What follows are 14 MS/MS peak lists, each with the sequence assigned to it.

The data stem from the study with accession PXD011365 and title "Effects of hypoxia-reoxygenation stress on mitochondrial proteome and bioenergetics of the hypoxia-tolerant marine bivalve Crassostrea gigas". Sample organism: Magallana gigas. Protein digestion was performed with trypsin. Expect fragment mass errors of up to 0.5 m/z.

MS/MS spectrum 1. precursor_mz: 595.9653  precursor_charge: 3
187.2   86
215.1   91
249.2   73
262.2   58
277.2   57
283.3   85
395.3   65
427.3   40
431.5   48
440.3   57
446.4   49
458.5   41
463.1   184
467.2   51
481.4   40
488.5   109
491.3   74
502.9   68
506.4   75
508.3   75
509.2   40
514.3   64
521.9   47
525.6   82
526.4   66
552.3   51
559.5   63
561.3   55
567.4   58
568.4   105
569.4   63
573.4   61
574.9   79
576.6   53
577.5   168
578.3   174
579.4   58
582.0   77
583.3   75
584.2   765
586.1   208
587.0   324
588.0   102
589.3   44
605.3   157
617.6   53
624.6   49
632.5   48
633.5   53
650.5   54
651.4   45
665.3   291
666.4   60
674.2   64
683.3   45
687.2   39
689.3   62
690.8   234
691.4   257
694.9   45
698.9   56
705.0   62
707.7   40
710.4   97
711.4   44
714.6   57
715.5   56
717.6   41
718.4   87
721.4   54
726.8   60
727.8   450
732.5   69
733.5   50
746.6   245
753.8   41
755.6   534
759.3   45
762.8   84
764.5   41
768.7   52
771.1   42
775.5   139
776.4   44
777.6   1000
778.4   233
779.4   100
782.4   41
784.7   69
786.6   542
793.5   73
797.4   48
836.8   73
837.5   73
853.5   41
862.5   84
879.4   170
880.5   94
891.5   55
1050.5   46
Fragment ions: 262.2 (y2 +SR), 491.3 (y4 +TQ), 605.3 (y5 +N), 718.4 (y6 +L), 775.5 (y7 +G), 862.5 (y8 +S), 568.4 (y11^2 +MAA), 786.6 (y15^2), 215.1 (b2 +TI), 782.4 (b7), 853.5 (b8 +A), 463.1 (b9^2 +A), 762.8 (b15^2), 777.6 (y15-H2O^2), 187.2 (a2), 776.4 (y7 iso1)
Best match: TITSTFMAASGLNTQSR, probability 99%
Bond coverage: 10 of 16
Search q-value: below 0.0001

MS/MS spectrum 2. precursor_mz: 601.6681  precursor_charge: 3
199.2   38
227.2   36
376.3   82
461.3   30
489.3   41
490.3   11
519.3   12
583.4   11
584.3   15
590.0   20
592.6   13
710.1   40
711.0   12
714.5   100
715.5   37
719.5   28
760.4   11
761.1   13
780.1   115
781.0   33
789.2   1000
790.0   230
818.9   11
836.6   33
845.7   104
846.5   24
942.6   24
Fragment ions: 710.1 (y12^2), 789.2 (y14^2 +GT), 845.7 (y15^2 +L), 227.2 (b2 +IL), 714.5 (b7), 780.1 (y14-H2O^2), 836.6 (y15-H2O^2), 199.2 (a2), 715.5 (b7 iso1)
Best match: ILGTSLENLDLDPFKK, probability 90%
Bond coverage: 4 of 15
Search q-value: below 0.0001

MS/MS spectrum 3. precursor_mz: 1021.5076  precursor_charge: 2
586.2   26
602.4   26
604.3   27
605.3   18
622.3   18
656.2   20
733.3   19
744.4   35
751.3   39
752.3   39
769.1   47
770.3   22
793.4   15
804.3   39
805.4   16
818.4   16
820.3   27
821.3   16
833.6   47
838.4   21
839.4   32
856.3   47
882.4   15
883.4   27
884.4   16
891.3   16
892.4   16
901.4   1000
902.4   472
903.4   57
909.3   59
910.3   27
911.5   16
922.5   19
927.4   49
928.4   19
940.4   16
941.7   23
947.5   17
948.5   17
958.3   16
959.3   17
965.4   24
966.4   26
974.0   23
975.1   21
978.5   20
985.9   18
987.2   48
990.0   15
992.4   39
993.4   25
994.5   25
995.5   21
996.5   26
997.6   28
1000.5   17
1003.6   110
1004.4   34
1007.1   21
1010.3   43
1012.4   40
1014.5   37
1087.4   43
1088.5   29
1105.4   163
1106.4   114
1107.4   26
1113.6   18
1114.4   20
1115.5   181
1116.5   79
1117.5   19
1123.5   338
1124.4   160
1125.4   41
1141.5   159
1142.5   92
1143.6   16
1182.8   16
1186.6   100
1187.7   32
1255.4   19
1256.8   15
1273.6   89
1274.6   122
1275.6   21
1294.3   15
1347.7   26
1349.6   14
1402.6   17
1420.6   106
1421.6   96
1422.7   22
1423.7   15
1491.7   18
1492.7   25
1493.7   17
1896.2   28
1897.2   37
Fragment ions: 602.4 (y5), 804.3 (y7 +SD), 901.4 (y8 +P), 1014.5 (y9 +L), 1115.5 (y10 +T), 1186.6 (y11 +A), 1273.6 (y12 +S), 1420.6 (y13 +F), 769.1 (b7), 856.3 (b8 +S), 927.4 (b9 +A), 1141.5 (b11 +TL), 883.4 (y8-H2O), 996.5 (y9-H2O), 604.3 (b6-H2O), 751.3 (b7-H2O), 752.3 (b7-NH3), 839.4 (b8-NH3), 909.3 (b9-H2O), 1123.5 (b11-H2O), 1012.4 (p-H2O^2), 770.3 (b7 iso1), 805.4 (y7 iso1), 902.4 (y8 iso1), 928.4 (b9 iso1), 1116.5 (y10 iso1), 1142.5 (b11 iso1), 1187.7 (y11 iso1), 1421.6 (y13 iso1)
Best match: GYQTTAFSATLPSDQDIVK, probability 99%
Bond coverage: 8 of 18
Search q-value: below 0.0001

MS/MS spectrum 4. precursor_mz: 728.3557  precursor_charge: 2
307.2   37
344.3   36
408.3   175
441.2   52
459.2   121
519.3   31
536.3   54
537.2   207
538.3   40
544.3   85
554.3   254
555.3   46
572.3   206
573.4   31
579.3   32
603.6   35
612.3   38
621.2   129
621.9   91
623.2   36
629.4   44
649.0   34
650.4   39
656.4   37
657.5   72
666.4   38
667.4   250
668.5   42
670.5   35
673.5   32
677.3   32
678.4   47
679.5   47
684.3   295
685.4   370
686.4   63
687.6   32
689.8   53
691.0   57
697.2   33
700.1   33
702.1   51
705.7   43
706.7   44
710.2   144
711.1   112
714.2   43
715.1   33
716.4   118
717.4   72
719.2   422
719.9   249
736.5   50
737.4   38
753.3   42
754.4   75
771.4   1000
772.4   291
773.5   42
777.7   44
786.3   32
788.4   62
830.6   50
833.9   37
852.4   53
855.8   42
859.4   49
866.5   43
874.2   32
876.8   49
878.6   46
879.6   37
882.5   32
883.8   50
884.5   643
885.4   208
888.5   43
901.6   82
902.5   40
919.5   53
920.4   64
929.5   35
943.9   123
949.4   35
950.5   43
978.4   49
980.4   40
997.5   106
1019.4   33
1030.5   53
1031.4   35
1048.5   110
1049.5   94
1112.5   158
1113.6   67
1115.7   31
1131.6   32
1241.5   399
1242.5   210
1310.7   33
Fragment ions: 307.2 (y2 +C[+57.0215]K), 408.3 (y3 +T), 537.2 (y4 +E), 684.3 (y5 +F), 771.4 (y6 +S), 884.5 (y7 +L), 997.5 (y8 +I), 1112.5 (y9 +D), 1241.5 (y10 +E), 621.2 (y10^2), 344.3 (b3 +TIE), 459.2 (b4 +D), 572.3 (b5 +I), 685.4 (b6 +L), 919.5 (b8 +SF), 1048.5 (b9 +E), 519.3 (y4-H2O), 753.3 (y6-H2O), 980.4 (y8-NH3), 441.2 (b4-H2O), 554.3 (b5-H2O), 667.4 (b6-H2O), 754.4 (b7-H2O), 1030.5 (b9-H2O), 1131.6 (b10-H2O), 544.3 (a5), 719.2 (p-H2O^2), 538.3 (y4 iso1), 555.3 (b5-H2O iso1), 573.4 (b5 iso1), 668.5 (b6-H2O iso1), 686.4 (b6 iso1), 885.4 (y7 iso1), 1031.4 (b9-H2O iso1), 1113.6 (y9 iso1), 1242.5 (y10 iso1)
Best match: TIEDILSFETC[+57.0215]K, probability 99%
Bond coverage: 9 of 11
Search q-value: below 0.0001
Organism: Magallana gigas

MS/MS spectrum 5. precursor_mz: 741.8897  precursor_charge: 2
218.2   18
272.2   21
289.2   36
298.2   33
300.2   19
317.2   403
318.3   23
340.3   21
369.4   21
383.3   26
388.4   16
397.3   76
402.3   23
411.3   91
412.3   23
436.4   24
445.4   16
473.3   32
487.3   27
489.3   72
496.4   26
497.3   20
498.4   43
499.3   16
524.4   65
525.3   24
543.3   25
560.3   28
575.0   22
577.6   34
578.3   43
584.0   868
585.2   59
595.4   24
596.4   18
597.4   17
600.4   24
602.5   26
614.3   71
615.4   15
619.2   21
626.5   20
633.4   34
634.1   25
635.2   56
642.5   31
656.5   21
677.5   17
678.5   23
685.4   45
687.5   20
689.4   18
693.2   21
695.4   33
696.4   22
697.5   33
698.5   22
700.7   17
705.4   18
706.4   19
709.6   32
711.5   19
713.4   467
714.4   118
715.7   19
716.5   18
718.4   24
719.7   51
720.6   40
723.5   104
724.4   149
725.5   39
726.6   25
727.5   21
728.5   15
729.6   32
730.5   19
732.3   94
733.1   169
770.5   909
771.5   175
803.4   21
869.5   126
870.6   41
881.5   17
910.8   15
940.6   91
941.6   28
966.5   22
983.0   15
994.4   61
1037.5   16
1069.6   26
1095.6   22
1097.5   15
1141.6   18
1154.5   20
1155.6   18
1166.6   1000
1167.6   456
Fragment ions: 489.3 (y4), 602.5 (y5 +L), 770.5 (y7 +PA), 869.5 (y8 +V), 940.6 (y9 +A), 1069.6 (y10 +E), 1166.6 (y11 +P), 584.0 (y11^2), 633.4 (y12^2 +V), 317.2 (b3 +C[+57.0215]GV), 543.3 (b5 +PE), 614.3 (b6 +A), 713.4 (b7 +V), 881.5 (b9 +PA), 994.4 (b10 +L), 1095.6 (b11 +T), 272.2 (y2-NH3), 695.4 (b7-H2O), 685.4 (a7), 733.1 (p-H2O^2), 615.4 (b6 iso1), 714.4 (b7 iso1), 771.5 (y7 iso1), 870.6 (y8 iso1), 941.6 (y9 iso1), 1167.6 (y11 iso1)
Best match: C[+57.0215]GVPEAVPALTVNR, probability 99%
Bond coverage: 9 of 13
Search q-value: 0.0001

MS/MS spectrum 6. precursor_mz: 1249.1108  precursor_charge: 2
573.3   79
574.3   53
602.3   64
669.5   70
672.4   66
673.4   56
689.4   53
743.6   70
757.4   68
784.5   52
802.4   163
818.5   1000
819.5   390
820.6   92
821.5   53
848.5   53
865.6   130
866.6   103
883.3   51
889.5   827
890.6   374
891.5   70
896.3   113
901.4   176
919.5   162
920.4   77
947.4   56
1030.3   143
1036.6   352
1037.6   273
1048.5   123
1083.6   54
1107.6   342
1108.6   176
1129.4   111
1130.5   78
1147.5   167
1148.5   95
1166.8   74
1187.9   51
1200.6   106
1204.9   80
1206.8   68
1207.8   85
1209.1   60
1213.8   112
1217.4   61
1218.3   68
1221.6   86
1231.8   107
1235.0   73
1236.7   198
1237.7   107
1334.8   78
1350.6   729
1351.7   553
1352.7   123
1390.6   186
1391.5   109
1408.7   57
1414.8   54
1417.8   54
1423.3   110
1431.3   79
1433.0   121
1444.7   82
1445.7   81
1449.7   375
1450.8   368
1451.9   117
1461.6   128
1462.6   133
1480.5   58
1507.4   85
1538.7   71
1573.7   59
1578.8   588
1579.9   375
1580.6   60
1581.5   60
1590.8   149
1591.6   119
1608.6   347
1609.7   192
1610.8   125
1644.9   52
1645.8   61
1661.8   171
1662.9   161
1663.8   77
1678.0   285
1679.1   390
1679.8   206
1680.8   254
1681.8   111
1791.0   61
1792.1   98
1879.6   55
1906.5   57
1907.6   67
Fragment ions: 818.5 (y7), 889.5 (y8 +A), 1036.6 (y9 +F), 1107.6 (y10 +A), 1236.7 (y11 +E), 1350.6 (y12 +N), 1449.7 (y13 +V), 1578.8 (y14 +E), 1678.0 (y15 +V), 1791.0 (y16 +I), 896.3 (y16^2), 919.5 (b8), 1048.5 (b9 +E), 1147.5 (b10 +V), 1390.6 (b12 +NE), 1461.6 (b13 +A), 1608.6 (b14 +F), 1679.8 (b15 +A), 689.4 (b6-H2O), 802.4 (b7-H2O), 901.4 (b8-H2O), 1444.7 (b13-NH3), 1590.8 (b14-H2O), 1661.8 (b15-H2O), 819.5 (y7 iso1), 890.6 (y8 iso1), 920.4 (b8 iso1), 1037.6 (y9 iso1), 1108.6 (y10 iso1), 1148.5 (b10 iso1), 1237.7 (y11 iso1), 1351.7 (y12 iso1), 1391.5 (b12 iso1), 1445.7 (b13-NH3 iso1), 1450.8 (y13 iso1), 1462.6 (b13 iso1), 1579.9 (y14 iso1), 1591.6 (b14-H2O iso1), 1609.7 (b14 iso1), 1662.9 (b15-H2O iso1), 1680.8 (b15 iso1)
Best match: SIEDM[+15.9949]DIVEVNEAFAPQYLAVK, probability 90%
Bond coverage: 10 of 21
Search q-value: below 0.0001

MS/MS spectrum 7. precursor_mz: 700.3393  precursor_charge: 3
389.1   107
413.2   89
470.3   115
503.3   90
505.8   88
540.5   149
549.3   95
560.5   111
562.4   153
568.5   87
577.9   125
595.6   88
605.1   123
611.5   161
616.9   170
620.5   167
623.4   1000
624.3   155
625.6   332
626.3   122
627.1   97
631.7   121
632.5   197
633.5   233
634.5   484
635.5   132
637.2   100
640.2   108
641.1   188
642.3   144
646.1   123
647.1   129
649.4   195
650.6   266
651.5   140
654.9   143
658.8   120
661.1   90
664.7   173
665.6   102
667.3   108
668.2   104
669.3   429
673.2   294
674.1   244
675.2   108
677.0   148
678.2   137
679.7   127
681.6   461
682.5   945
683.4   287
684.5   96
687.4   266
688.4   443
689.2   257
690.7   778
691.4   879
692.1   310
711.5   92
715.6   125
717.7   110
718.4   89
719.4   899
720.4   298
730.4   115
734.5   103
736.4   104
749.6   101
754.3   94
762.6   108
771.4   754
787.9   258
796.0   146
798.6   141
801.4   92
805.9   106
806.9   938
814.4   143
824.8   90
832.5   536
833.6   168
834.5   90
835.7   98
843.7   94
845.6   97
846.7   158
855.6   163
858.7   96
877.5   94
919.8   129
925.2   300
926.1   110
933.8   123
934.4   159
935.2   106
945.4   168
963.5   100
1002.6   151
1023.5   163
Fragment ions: 503.3 (y4), 632.5 (y5 +E), 719.4 (y6 +S), 832.5 (y7 +I), 1002.6 (y9 +GL), 646.1 (y12^2 +NSS), 505.8 (b9^2), 549.3 (b10^2 +S), 577.9 (b11^2 +G), 634.5 (b12^2 +L), 690.7 (b13^2 +I), 734.5 (b14^2 +S), 855.6 (b16^2 +EL), 919.8 (b17^2 +Q), 625.6 (b12-H2O^2), 720.4 (y6 iso1), 833.6 (y7 iso1)
Best match: VSQHQNDNSSGLISELQDK, probability 99%
Bond coverage: 10 of 18
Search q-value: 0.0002
Organism: Magallana gigas

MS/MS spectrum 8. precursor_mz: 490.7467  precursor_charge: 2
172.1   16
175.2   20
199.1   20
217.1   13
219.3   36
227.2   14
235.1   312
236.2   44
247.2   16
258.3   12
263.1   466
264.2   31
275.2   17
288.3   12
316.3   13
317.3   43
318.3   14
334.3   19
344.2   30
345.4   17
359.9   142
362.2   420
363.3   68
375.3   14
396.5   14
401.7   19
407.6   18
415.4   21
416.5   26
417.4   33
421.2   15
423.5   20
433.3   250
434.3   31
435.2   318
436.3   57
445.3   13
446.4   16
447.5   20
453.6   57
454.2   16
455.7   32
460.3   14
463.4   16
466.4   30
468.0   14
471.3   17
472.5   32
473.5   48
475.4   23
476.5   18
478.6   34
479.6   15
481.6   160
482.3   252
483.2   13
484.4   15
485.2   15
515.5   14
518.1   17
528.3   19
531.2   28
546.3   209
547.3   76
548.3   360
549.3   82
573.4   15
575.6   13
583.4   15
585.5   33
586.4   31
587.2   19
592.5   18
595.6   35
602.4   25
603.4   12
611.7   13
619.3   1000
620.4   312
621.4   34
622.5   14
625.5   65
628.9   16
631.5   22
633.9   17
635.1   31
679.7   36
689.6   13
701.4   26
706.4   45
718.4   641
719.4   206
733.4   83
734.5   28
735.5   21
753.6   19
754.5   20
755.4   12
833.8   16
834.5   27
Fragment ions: 435.2 (y3 +C[+57.0215]QK), 548.3 (y4 +L), 619.3 (y5 +A), 718.4 (y6 +V), 359.9 (y6^2), 263.1 (b2 +DF), 362.2 (b3 +V), 433.3 (b4 +A), 546.3 (b5 +L), 706.4 (b6 +C[+57.0215]), 834.5 (b7 +Q), 602.4 (y5-NH3), 701.4 (y6-NH3), 344.2 (b3-H2O), 235.1 (a2), 481.6 (p-H2O^2), 363.3 (b3 iso1), 434.3 (b4 iso1), 436.3 (y3 iso1), 547.3 (b5 iso1), 549.3 (y4 iso1), 603.4 (y5-NH3 iso1), 620.4 (y5 iso1), 719.4 (y6 iso1)
Best match: DFVALC[+57.0215]QK, probability 99%
Bond coverage: 6 of 7
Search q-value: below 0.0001

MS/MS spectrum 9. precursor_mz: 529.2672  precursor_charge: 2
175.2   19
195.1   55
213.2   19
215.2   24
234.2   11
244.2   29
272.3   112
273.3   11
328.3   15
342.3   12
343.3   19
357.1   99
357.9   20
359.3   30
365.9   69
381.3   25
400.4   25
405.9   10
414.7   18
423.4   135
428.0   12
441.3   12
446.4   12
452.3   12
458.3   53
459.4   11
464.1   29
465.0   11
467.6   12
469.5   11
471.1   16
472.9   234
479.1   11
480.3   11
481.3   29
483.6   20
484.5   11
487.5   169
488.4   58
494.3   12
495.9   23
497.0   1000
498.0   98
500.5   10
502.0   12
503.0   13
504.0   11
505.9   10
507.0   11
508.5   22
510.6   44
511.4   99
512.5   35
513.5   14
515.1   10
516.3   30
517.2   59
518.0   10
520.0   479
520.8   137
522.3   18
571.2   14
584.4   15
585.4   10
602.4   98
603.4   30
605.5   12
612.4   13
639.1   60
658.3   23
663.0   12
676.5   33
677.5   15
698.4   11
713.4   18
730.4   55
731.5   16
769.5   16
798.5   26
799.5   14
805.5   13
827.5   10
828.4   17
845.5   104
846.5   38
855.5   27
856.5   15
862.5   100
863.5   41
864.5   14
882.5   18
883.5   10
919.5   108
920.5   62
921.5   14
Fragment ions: 272.3 (y2 +PR), 400.4 (y3 +K), 487.5 (y4 +S), 244.2 (y4^2), 602.4 (y5 +D), 730.4 (y6 +Q), 365.9 (y6^2), 845.5 (y7 +D), 423.4 (y7^2), 472.9 (y8^2 +V), 658.3 (b6), 195.1 (b2-H2O), 855.5 (a8), 520.0 (p-H2O^2), 488.4 (y4 iso1), 603.4 (y5 iso1), 731.5 (y6 iso1), 846.5 (y7 iso1)
Best match: [+42.0106]-AVDQDSKPR, probability 99%
Bond coverage: 7 of 8
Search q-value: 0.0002

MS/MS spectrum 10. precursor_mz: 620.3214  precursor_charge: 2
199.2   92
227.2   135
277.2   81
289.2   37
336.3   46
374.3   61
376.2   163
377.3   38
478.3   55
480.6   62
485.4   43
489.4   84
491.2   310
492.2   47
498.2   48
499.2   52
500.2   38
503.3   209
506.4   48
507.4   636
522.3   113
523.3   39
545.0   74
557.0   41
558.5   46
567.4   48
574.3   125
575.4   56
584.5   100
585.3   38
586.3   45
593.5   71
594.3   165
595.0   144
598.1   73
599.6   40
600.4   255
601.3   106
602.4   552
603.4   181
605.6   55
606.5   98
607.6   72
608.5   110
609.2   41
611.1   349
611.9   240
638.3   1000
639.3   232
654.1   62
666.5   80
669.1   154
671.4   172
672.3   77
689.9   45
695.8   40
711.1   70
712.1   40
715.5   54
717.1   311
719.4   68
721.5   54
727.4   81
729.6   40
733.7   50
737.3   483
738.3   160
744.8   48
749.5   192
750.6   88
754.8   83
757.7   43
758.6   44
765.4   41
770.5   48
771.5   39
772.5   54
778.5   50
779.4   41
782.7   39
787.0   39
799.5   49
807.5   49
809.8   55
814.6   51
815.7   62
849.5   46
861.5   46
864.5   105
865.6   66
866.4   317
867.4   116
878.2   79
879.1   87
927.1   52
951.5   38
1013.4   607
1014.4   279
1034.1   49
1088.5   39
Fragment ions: 289.2 (y2 +NR), 376.2 (y3 +S), 491.2 (y4 +D), 638.3 (y5 +F), 737.3 (y6 +V), 866.4 (y7 +E), 1013.4 (y8 +F), 507.4 (y8^2), 227.2 (b2 +LL), 374.3 (b3 +F), 503.3 (b4 +E), 602.4 (b5 +V), 749.5 (b6 +F), 864.5 (b7 +D), 951.5 (b8 +S), 719.4 (y6-H2O), 485.4 (b4-H2O), 199.2 (a2), 574.3 (a5), 721.5 (a6), 611.1 (p-H2O^2), 377.3 (y3 iso1), 492.2 (y4 iso1), 603.4 (b5 iso1), 639.3 (y5 iso1), 738.3 (y6 iso1), 750.6 (b6 iso1), 865.6 (b7 iso1), 867.4 (y7 iso1), 1014.4 (y8 iso1)
Best match: LLFEVFDSNR, probability 99%
Bond coverage: 7 of 9
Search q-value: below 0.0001

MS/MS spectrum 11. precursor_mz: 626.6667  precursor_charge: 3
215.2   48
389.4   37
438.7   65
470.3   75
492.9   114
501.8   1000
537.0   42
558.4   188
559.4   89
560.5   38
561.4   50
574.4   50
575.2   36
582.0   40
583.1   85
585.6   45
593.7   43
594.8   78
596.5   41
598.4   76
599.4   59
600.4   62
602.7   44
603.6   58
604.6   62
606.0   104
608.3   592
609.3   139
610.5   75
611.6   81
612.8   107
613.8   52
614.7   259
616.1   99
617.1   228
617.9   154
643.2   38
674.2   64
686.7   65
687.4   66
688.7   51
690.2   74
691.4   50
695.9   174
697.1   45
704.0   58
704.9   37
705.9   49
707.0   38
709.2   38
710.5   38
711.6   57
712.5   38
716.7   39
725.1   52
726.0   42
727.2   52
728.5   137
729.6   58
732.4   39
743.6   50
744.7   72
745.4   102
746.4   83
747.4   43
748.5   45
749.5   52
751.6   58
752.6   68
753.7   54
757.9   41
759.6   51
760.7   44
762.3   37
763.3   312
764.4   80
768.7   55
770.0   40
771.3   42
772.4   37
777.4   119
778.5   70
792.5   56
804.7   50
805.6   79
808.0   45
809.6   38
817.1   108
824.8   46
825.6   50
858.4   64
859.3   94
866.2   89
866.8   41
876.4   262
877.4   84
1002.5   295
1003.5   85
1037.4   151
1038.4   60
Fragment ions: 777.4 (y7), 1002.5 (y9 +PQ), 501.8 (y9^2), 558.4 (y10^2 +L), 695.9 (y12^2 +QF), 763.3 (b6), 876.4 (b7 +L), 817.1 (b14^2), 492.9 (y9-H2O^2), 858.4 (b7-H2O), 859.3 (b7-NH3), 764.4 (b6 iso1), 778.5 (y7 iso1), 877.4 (b7 iso1), 1003.5 (y9 iso1)
Best match: ENMIQFLPQSMSLLVK, probability 99%
Bond coverage: 5 of 15
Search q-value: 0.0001
Organism: Magallana gigas

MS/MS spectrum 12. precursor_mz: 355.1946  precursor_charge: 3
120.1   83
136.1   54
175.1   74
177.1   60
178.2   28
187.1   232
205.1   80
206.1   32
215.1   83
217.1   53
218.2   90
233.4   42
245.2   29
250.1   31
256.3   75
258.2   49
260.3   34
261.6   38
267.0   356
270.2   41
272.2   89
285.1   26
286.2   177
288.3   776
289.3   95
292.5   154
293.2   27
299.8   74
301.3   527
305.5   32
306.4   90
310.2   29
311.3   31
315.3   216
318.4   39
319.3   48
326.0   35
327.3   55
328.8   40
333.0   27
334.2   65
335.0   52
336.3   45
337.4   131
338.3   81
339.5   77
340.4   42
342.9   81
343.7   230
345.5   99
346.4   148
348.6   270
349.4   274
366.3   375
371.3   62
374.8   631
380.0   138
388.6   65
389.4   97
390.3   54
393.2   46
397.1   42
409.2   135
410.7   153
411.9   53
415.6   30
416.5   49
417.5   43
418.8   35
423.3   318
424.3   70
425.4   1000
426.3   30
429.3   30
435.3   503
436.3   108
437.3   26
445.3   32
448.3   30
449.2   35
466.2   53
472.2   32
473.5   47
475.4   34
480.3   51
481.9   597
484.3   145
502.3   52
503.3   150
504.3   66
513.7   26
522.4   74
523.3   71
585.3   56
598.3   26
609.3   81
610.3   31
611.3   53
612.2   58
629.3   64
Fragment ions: 175.1 (y1 +R), 288.3 (y2 +L), 435.3 (y3 +F), 218.2 (y3^2), 598.3 (y4 +Y), 425.4 (y6^2 +HN), 481.9 (y7^2 +I), 215.1 (b2 +TI), 466.2 (b4 +HN), 629.3 (b5 +Y), 315.3 (b5^2), 187.1 (a2), 349.4 (p-H2O^3), 120.1 (Imm-F), 136.1 (Imm-Y), 436.3 (y3 iso1)
Best match: TIHNYFLR, probability 99%
Bond coverage: 6 of 7
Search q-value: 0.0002

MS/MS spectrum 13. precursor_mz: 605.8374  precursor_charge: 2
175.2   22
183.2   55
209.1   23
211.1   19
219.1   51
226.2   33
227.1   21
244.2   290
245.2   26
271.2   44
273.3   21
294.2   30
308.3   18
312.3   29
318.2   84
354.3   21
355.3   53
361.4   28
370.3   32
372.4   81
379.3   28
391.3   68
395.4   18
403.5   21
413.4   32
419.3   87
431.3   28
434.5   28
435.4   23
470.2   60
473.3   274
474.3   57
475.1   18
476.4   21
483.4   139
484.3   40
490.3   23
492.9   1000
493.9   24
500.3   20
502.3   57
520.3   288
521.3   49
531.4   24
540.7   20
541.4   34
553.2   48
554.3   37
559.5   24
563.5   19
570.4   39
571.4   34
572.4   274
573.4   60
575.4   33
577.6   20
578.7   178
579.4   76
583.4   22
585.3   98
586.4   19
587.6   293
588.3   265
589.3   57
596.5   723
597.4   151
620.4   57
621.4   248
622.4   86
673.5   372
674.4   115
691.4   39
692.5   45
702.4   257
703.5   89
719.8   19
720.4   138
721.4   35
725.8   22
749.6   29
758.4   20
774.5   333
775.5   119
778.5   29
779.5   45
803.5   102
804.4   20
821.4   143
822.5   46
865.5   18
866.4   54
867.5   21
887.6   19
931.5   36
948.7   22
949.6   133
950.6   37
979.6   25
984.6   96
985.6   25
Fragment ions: 244.2 (y2 +PK), 372.4 (y3 +Q), 473.3 (y4 +T), 572.4 (y5 +V), 673.5 (y6 +T), 774.5 (y7 +T), 984.6 (y9 +PI), 492.9 (y9^2), 226.2 (y2-H2O), 209.1 (b2-H2O), 419.3 (b4-H2O), 520.3 (b5-H2O), 621.4 (b6-H2O), 720.4 (b7-H2O), 821.4 (b8-H2O), 949.6 (b9-H2O), 596.5 (p-H2O^2), 474.3 (y4 iso1), 521.3 (b5-H2O iso1), 573.4 (y5 iso1), 622.4 (b6-H2O iso1), 674.4 (y6 iso1), 721.4 (b7-H2O iso1), 775.5 (y7 iso1), 822.5 (b8-H2O iso1), 985.6 (y9 iso1)
Best match: EPPITTVTQPK, probability 99%
Bond coverage: 7 of 10
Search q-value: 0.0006

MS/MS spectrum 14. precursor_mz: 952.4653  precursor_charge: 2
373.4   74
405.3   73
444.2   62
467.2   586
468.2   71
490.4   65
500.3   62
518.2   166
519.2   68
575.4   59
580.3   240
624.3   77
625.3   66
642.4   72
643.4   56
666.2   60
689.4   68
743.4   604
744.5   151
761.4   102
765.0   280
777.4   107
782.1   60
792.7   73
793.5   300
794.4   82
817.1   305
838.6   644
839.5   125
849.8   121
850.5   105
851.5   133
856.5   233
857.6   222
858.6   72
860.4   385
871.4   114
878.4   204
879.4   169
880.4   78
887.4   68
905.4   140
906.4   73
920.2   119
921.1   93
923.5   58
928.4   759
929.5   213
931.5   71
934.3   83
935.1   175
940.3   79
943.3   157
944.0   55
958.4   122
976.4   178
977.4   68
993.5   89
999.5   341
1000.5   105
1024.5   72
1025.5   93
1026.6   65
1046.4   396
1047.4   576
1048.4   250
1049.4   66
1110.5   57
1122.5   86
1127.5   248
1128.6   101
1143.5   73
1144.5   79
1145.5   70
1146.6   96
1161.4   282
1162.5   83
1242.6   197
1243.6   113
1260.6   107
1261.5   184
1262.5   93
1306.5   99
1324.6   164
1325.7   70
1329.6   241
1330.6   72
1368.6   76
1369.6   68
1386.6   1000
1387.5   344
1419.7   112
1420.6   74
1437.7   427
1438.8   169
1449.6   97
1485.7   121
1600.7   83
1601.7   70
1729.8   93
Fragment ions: 467.2 (y3 +YER), 580.3 (y4 +I), 743.4 (y5 +Y), 871.4 (y6 +Q), 928.4 (y7 +G), 999.5 (y8 +A), 1127.5 (y9 +Q), 1242.6 (y10 +D), 1329.6 (y11 +S), 1386.6 (y12 +G), 1485.7 (y13 +V), 817.1 (y14^2 +F), 860.4 (y15^2 +S), 518.2 (b5), 575.4 (b6 +G), 777.4 (b8 +SD), 905.4 (b9 +Q), 976.4 (b10 +A), 1161.4 (b12 +GQ), 1324.6 (b13 +Y), 1437.7 (b14 +I), 1600.7 (b15 +Y), 1729.8 (b16 +E), 1110.5 (y9-NH3), 1368.6 (y12-H2O), 851.5 (y15-H2O^2), 887.4 (b9-H2O), 958.4 (b10-H2O), 1143.5 (b12-H2O), 1144.5 (b12-NH3), 1306.5 (b13-H2O), 1419.7 (b14-H2O), 490.4 (a5), 943.3 (p-H2O^2), 468.2 (y3 iso1), 519.2 (b5 iso1), 744.5 (y5 iso1), 906.4 (b9 iso1), 929.5 (y7 iso1), 977.4 (b10 iso1), 1000.5 (y8 iso1), 1128.6 (y9 iso1), 1145.5 (b12-NH3 iso1), 1162.5 (b12 iso1), 1243.6 (y10 iso1), 1325.7 (b13 iso1), 1330.6 (y11 iso1), 1387.5 (y12 iso1), 1438.8 (b14 iso1), 1601.7 (b15 iso1)
Best match: AISFVGSDQAGQYIYER, probability 99%
Bond coverage: 15 of 16
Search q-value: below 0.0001